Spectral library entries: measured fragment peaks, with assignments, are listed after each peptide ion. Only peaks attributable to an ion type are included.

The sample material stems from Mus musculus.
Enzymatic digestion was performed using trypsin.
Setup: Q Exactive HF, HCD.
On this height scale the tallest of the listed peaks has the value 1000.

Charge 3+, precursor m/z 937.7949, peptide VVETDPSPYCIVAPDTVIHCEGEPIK
110.072;105 [imm. H]
129.102;165 [y1-18]
136.076;93 [imm. Y]
147.113;203 [y1]
157.097;123 [int(PS-28)]
171.149;947 [a2]
185.092;202 [int(PS)]
199.144;949 [b2]
201.123;98 [int(TV)]
213.087;114 [int(DP)]
233.129;94 [int(PY-28)]
261.123;106 [int(PY)]
328.116;211 [int(ETD-18)]
328.187;317 [b3]
346.125;256 [int(ETD)]
357.250;197 [y3]
364.133;205 [int(PYC)]
445.196;151 [int(VETD)]
477.216;235 [int(PYCI)]
526.250;138 [b5-18]
544.260;232 [b5]
576.283;181 [int(PYCIV)]
647.323;184 [int(PYCIVA)]
661.303;212 [int(PSPYCI)]
719.357;324 [y13^2]
775.368;107 [y7]
804.419;133 [y15^2]
912.432;289 [y8]
1025.511;147 [y9]
1042.516;382 [y19^2]
1134.564;429 [y21^2]
1225.610;103 [y11]
1437.708;1000 [y13]
1508.750;507 [y14]
1607.824;216 [y15]
Chance of being right: 99%

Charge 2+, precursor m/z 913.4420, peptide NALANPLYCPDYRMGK
129.102;41 [y1-18]
130.086;36 [y1-17]
136.076;39 [imm. Y]
147.113;48 [y1]
157.134;35 [int(AL-28)]
158.093;126 [a2]
183.150;74 [int(PL-28)]
185.128;80 [int(AL)]
186.087;395 [b2]
211.144;69 [int(PL)]
212.103;34 [int(NP)]
271.176;135 [a3]
281.161;35 [b3-18]
282.144;57 [b3-17]
299.171;752 [b3]
325.188;58 [int(NPL)]
353.183;29 [b4-17]
370.209;250 [b4]
374.207;32 [int(PLY)]
456.255;28 [a5]
467.222;92 [b5-17]
477.218;46 [int(PLYC)]
484.249;95 [b5]
491.279;31 [y4]
564.276;46 [b6-17]
581.305;31 [b6]
654.340;394 [y5]
671.819;170 [y11^2]
677.365;51 [b7-17]
728.838;78 [y12^2]
764.362;39 [y13^2]
840.424;29 [b8-17]
866.418;288 [y7]
904.935;42 [precursor-17^2]
905.432;69 [precursor-17^2 13C]
960.471;37 [b9]
969.428;363 [y8]
1132.493;312 [y9]
1245.578;113 [y10]
1342.630;1000 [y11]
1439.637;55 [y12-17]
1456.672;236 [y12]
1510.671;37 [y13-17]
1527.711;187 [y13]
Chance of being right: 99%